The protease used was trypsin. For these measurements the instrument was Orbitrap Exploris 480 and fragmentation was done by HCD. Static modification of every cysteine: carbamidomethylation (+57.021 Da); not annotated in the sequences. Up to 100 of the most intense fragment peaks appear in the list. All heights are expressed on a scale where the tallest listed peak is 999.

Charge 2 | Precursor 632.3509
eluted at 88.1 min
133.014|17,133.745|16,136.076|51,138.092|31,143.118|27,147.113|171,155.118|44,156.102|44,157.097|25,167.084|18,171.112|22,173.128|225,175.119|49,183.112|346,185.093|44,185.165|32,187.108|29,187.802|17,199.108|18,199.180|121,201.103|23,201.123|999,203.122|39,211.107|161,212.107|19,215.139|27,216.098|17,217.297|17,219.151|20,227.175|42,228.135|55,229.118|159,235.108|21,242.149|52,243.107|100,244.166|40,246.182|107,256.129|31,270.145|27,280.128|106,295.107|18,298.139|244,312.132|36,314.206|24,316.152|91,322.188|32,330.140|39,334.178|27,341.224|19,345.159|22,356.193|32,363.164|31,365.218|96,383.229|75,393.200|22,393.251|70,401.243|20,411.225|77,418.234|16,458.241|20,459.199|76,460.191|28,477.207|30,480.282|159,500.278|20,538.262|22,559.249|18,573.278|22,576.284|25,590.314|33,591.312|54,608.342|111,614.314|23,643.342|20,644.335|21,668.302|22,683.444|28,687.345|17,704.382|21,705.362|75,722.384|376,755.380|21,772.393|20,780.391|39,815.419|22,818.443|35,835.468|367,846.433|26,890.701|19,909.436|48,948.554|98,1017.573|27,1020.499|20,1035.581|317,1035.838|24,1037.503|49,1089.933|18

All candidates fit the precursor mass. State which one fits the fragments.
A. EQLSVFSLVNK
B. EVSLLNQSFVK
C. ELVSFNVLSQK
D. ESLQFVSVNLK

Answer: B (EVSLLNQSFVK). Counting the matched b and y ions gives 1 for A, 12 for B, 3 for C and 1 for D.

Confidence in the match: 0.99
Peak labels:
mz,ion
147.113,y1+
187.108,int(VS)
199.180,int(LL-CO)
201.123,a2+
211.107,b2-H2O+
216.098,int(QS)
227.175,int(LL)
228.135,int(LN)
229.118,b2+
235.108,int(SF)
243.107,int(NQ)
246.182,y2+
298.139,b3-H2O+
312.132,int(NQS-H2O)
314.206,int(SLL)
316.152,b3+
330.140,int(NQS)
334.178,int(SFV)
345.159,int(QSF-H2O)
356.193,int(LNQ)
363.164,int(QSF)
393.251,y3+
411.225,b4-H2O+
418.234,y7++
477.207,int(NQSF)
480.282,y4+
591.312,y5-NH3+
608.342,y5+
705.362,y6-NH3+
722.384,y6+
818.443,y7-NH3+
835.468,y7+
948.554,y8+
1017.573,y9-H2O+
1035.581,y9+